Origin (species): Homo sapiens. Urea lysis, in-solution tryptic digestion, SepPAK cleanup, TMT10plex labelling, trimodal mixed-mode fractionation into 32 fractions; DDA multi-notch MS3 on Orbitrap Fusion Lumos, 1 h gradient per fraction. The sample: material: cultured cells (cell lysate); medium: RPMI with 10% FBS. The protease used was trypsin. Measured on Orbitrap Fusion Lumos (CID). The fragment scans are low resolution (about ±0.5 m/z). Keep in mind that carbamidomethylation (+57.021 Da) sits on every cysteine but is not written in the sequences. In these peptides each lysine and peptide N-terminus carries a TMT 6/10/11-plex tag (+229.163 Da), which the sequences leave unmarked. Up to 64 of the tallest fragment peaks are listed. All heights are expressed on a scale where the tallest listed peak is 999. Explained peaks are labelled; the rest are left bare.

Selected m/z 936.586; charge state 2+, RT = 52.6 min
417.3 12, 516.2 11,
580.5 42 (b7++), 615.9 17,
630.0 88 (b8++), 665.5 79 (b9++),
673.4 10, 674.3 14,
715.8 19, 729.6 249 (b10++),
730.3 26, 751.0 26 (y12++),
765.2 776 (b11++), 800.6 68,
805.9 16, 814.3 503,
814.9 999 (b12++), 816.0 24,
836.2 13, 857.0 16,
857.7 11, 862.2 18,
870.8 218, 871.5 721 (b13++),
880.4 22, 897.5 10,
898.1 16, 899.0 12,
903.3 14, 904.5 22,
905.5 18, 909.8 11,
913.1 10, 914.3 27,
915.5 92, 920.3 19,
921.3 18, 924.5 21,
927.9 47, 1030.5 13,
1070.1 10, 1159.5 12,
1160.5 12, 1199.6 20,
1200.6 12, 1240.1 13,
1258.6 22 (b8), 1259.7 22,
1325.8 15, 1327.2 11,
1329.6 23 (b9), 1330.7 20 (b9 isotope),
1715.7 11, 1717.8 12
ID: AASTIKEVAQAVLL [99%]
Modifications: only the fixed ones
Monoisotopic mass: 1871.1497 Da
Matched intensity: 67%
Cleavages seen: 8 of 13
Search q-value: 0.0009
Source protein: Serine palmitoyltransferase 1 (SPTLC1, O15269)
Protein positions: 460-473
Taxon: Homo sapiens
Measured neutral mass: 1871.157 Da
Order taken from the database: A1-A2, S3-E7